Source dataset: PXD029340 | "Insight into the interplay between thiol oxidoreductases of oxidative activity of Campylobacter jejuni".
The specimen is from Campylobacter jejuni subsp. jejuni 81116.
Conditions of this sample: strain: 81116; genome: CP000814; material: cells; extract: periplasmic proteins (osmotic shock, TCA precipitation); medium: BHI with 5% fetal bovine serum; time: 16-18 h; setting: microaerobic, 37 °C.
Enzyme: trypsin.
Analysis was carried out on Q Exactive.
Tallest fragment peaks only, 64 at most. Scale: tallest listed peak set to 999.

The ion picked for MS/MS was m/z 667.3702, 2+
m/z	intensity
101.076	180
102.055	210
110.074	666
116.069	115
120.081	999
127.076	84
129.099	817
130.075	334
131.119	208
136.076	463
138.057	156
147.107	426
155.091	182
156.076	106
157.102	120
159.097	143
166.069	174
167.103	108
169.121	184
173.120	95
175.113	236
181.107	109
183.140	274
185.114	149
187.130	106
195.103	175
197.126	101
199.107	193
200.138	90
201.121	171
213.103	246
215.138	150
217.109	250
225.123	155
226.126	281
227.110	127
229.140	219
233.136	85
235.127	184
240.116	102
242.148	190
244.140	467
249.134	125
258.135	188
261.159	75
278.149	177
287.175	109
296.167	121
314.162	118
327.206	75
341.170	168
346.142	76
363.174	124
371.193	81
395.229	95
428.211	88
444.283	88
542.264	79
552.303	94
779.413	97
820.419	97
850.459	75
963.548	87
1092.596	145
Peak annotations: y4+ = 552.303, y7+ +ANL = 850.459, y8+ +L = 963.548, y9+ +E = 1092.596, b2+ +LQ = 242.148, b3+ +E = 371.193, b2-NH3+ = 225.123, imm E = 102.055, imm Y = 136.076
Likeliest peptide: LQELANLYIEK (prob. 90%)
Elemental formula: C61H100N14O19; Theoretical neutral mass: 1332.7289 Da; Mass error: -2.3 ppm; Cleavages seen: 4 of 10; Protein match: Periplasmic nitrate reductase (napA, A8FLJ3); Taxon: Campylobacter jejuni; Precursor neutral mass: 1332.726 Da